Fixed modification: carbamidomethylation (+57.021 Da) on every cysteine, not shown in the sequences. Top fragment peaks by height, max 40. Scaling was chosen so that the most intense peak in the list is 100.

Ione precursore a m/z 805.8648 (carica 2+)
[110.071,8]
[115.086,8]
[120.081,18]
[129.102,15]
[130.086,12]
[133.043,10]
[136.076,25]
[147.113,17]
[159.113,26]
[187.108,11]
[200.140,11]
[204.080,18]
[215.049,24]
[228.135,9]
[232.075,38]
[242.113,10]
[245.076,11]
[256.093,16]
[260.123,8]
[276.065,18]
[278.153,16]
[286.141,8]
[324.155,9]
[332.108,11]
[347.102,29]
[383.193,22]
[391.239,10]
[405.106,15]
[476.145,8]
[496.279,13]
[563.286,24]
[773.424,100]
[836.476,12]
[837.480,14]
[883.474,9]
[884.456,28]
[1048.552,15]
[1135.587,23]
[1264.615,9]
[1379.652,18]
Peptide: ACDESFQPLGDIMK
ID confidence: almost certain
Other possibilities: -
PTMs: only the fixed ones
Precursor error: +2.1 ppm
Bonds covered: 9 of 13
Ion assignments: y1 at 147.113; y2 at 278.153; y3 at 391.239; y5 at 563.286; y7 at 773.424; y9 at 1048.552; y10 at 1135.587; y11 at 1264.615; y12 at 1379.652; b2 at 232.075; b3 at 347.102; b4 at 476.145; y1-18 at 129.102; y1-17 at 130.086; y8-18 at 883.474; y8-17 at 884.456; a2 at 204.080; int DE at 245.076; int CD at 276.065; int LGD at 286.141; int DES at 332.108; int PLGD at 383.193; int CDE at 405.106; int PLGDI at 496.279; imm F at 120.081; imm C(cam) at 133.043

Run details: Species in the dataset: Homo sapiens and Mus musculus. Conditions of this sample: material: pancreatic islets. Proteins were proteolysed with trypsin. How were the spectra acquired? On Q Exactive, using HCD.